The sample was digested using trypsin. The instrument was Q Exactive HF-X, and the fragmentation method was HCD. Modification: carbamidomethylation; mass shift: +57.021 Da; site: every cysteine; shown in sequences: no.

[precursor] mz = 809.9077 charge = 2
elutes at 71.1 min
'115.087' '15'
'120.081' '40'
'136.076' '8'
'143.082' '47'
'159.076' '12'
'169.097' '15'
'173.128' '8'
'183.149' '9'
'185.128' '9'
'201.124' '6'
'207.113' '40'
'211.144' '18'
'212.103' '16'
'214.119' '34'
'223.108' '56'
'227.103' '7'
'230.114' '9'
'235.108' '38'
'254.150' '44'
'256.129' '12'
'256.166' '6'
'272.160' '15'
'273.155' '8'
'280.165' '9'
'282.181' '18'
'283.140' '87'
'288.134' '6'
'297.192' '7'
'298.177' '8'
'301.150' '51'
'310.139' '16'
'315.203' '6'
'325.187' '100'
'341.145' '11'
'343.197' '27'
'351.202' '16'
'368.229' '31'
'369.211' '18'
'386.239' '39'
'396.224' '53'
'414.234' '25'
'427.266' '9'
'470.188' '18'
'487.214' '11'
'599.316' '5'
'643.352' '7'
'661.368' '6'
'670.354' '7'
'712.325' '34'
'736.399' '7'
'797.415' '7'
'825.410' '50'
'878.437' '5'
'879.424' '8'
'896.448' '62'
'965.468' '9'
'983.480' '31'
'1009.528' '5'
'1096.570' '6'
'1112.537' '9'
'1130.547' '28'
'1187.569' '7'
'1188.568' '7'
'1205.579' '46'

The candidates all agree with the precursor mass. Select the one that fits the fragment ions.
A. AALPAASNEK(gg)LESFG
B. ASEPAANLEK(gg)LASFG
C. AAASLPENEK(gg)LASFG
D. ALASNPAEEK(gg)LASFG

C

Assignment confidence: 99%
Assigned peaks: 115.087 (a2) | 120.081 (immonium F) | 143.082 (b2) | 212.103 (internal-AAS-H2O) | 214.119 (b3) | 223.108 (y2) | 230.114 (internal-AAS) | 254.150 (internal-ASL-H2O) | 272.160 (internal-ASL) | 273.155 (a4) | 280.165 (internal-SLP-H2O) | 283.140 (b4-H2O) | 298.177 (internal-SLP) | 301.150 (b4) | 310.139 (y3) | 341.145 (internal-PEN) | 343.197 (internal-AASL) | 369.211 (internal-ASLP) | 386.239 (a5) | 396.224 (b5-H2O) | 414.234 (b5) | 427.266 (internal-K(gg)LA) | 470.188 (internal-PENE) | 599.316 (internal-NEK(gg)L) | 712.325 (internal-PENEK(gg)) | 736.399 (y6) | 825.410 (internal-PENEK(gg)L) | 1187.569 (y10-H2O) | 1188.568 (y10-H2O 13C) | 1205.579 (y10)